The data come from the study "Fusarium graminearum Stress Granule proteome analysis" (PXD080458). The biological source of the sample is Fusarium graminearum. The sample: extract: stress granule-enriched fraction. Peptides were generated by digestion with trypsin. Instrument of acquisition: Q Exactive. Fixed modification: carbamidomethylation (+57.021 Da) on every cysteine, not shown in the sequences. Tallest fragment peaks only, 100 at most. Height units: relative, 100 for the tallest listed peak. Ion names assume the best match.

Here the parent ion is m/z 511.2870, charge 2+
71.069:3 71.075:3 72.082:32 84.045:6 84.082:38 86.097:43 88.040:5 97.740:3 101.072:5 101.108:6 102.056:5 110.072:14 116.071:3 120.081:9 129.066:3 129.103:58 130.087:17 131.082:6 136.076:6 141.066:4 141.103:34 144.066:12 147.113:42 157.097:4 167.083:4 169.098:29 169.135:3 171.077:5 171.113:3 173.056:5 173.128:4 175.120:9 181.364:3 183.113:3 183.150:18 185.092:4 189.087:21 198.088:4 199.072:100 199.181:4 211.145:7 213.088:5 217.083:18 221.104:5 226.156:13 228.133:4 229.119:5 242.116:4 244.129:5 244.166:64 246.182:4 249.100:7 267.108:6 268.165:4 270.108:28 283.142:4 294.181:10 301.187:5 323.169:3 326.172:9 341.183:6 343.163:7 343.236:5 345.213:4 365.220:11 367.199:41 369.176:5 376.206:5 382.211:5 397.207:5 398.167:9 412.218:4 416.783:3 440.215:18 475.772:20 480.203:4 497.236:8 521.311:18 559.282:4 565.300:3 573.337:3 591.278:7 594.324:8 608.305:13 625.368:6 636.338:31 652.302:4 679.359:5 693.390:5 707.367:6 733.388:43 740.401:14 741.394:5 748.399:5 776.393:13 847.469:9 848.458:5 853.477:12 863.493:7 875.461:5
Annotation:
  147.11 y1 +K
  244.17 y2 +P
  343.24 y3 +V
  625.37 y6 +NPA
  740.40 y7 +D
  853.48 y8 +L
  475.77 y9++ +P
  169.10 b2 +AP
  397.21 b4 +LD
  608.31 b6 +NP
  875.46 b9 +AVP
  129.10 y1-H2O
  130.09 y1-NH3
  226.16 y2-H2O
  591.28 b6-NH3
  141.10 a2
  847.47 a9
  268.17 int PAV
  283.14 int NPA
  326.17 int PLD
  343.16 int LDN
  365.22 int PAVP
  382.21 int NPAV
  398.17 int DNPA
  440.22 int PLDN
  72.08 imm(V)
  84.08 imm(K-NH3)
  86.10 imm(L/I)
  88.04 imm(D)
  101.11 imm(K)
Putative peptide: APLDNPAVPK - 99%
Modifications: none; Chemical formula: C46H76N12O14; Precursor error: -0.9 ppm; Explained intensity: 46%; Bond coverage: 8 of 9; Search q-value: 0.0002; Taxon: Gibberella zeae; Precursor neutral mass: 1020.559 Da